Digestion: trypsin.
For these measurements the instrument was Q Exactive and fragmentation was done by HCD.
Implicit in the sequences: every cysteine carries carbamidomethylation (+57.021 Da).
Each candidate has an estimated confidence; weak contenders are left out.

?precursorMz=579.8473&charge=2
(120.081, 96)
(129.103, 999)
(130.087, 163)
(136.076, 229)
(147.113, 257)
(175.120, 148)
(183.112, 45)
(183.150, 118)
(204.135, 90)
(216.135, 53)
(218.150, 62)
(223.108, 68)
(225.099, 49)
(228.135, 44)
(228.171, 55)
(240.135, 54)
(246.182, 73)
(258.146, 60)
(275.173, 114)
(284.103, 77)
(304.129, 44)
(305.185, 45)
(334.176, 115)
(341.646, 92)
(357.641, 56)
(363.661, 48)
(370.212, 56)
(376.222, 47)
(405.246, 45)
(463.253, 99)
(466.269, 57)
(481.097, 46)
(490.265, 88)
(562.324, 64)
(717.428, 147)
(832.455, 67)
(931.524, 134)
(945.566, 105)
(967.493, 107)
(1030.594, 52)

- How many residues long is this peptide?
  Number of residues: 11.

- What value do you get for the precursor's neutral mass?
  1157.680 Da, from (m/z − 1.00728) × 2.

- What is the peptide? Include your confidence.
  KVVGNVVSTQK
Conf.: firm

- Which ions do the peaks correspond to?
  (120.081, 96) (n/a)
(129.103, 999) (y1-H2O)
(130.087, 163) (y1-NH3)
(136.076, 229) (n/a)
(147.113, 257) (y1)
(175.120, 148) (n/a)
(183.112, 45) (n/a)
(183.150, 118) (n/a)
(204.135, 90) (n/a)
(216.135, 53) (n/a)
(218.150, 62) (n/a)
(223.108, 68) (n/a)
(225.099, 49) (n/a)
(228.135, 44) (n/a)
(228.171, 55) (b2)
(240.135, 54) (n/a)
(246.182, 73) (n/a)
(258.146, 60) (y2-NH3)
(275.173, 114) (y2)
(284.103, 77) (n/a)
(304.129, 44) (n/a)
(305.185, 45) (n/a)
(334.176, 115) (n/a)
(341.646, 92) (n/a)
(357.641, 56) (n/a)
(363.661, 48) (n/a)
(370.212, 56) (internal VVGN)
(376.222, 47) (y3)
(405.246, 45) (n/a)
(463.253, 99) (y4)
(466.269, 57) (y9^2)
(481.097, 46) (n/a)
(490.265, 88) (n/a)
(562.324, 64) (y5)
(717.428, 147) (n/a)
(832.455, 67) (y8)
(931.524, 134) (y9)
(945.566, 105) (n/a)
(967.493, 107) (n/a)
(1030.594, 52) (y10)

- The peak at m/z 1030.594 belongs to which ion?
  m/z: 1030.594 | Ion: y10 | Description: the last 10 residues (VVGNVVSTQK), charge 1+

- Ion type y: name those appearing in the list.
  y1, y2, y3, y4, y5, y8, y9 and y10.